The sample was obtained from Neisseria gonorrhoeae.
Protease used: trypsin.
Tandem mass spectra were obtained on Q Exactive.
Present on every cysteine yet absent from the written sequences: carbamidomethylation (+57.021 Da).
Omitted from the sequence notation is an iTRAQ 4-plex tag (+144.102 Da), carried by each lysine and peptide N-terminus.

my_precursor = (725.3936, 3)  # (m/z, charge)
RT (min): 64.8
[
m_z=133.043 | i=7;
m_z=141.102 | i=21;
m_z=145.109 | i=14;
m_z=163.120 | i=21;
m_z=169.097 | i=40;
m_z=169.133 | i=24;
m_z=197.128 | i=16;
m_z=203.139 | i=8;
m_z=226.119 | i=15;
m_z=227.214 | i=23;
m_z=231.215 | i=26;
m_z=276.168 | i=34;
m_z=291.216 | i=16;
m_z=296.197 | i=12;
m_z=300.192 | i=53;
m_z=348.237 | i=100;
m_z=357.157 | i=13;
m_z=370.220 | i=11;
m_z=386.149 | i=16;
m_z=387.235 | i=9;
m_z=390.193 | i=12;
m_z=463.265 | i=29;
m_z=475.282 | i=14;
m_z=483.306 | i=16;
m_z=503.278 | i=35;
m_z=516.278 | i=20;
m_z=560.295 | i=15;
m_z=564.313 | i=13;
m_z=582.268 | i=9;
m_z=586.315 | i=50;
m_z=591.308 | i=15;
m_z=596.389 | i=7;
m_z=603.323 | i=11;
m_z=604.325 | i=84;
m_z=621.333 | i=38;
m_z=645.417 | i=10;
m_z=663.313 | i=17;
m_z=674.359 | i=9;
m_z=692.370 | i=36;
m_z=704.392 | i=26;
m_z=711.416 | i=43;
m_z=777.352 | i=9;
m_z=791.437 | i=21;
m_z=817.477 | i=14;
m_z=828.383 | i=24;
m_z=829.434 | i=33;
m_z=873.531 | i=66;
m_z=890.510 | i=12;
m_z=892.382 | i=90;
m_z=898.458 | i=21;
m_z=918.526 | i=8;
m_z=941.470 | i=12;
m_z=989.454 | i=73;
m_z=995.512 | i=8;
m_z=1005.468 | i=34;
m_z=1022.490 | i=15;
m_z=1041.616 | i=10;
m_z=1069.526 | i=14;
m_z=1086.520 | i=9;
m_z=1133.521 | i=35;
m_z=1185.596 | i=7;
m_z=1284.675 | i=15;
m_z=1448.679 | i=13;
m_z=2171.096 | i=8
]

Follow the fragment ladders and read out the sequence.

The precursor sits at m/z 725.3936 with charge 3+, so the neutral mass is 2173.159 Da.

Take water plus a proton (19.018) as the start and read the y series from the C-terminus:
y1 291.216: +272.198 = K(+144.10)
y2 348.237: +57.021 = G
y3 463.265: +115.028 = a mass that would fit D
y4 564.313: +101.048 = T
y5 621.333: +57.020 = G
y6 692.370: +71.037 = A
y7 791.437: +99.067 = V
y8 890.510: +99.073 = V
What is left from the last y ion to MH+: 1283.66 = a gap of unknown composition

b series read N-terminus first; origin at a proton (1.007):
b2 390.193: +389.186 = possibly M + N, after taking off the terminal +144.10 (order not shown)
b3 503.278: +113.085 = L/I
b4 604.325: +101.047 = T
b6 829.434: +225.109 = possibly P + Q (order not shown)
b8 1086.520: +257.086 = possibly C(+57.02) + P, or E + Q (order not shown)
b9 1185.596: +99.076 = V

The complement of y 890.510 lies 99.07 from b 1185.596: V

The steps fix {389.186}LT{225.109}{257.086}VVVVAGT{115.028}GK, where a mass stands for residues that they leave open. Read L as L or I.

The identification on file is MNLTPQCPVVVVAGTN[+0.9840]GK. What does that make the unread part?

[+144.1021]-MN accounts for the 389.186 gap (calc. 389.185).
PQ accounts for the 225.109 gap (calc. 225.111).
C[+57.0215]P accounts for the 257.086 gap (calc. 257.083).
N[+0.9840] accounts for the 115.028 gap (calc. 115.027).
Peptide mass: 2173.148 Da (calculated).

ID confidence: 99%
Peak identities: 133.043: imm C(cam) | 145.109: tag ion | 169.133: internal PV-CO | 197.128: internal PV | 226.119: internal PQ | 291.216: y1 | 296.197: internal PVV | 348.237: y2 | 357.157: internal CPV | 386.149: internal PQC | 390.193: b2 | 463.265: y3 | 475.282: a3 | 503.278: b3 | 564.313: y4 | 582.268: internal PQCPV | 586.315: b4-H2O | 603.323: y5-H2O | 604.325: b4 | 621.333: y5 | 674.359: y6-H2O | 692.370: y6 | 791.437: y7 | 829.434: b6 | 890.510: y8 | 1086.520: b8 | 1185.596: b9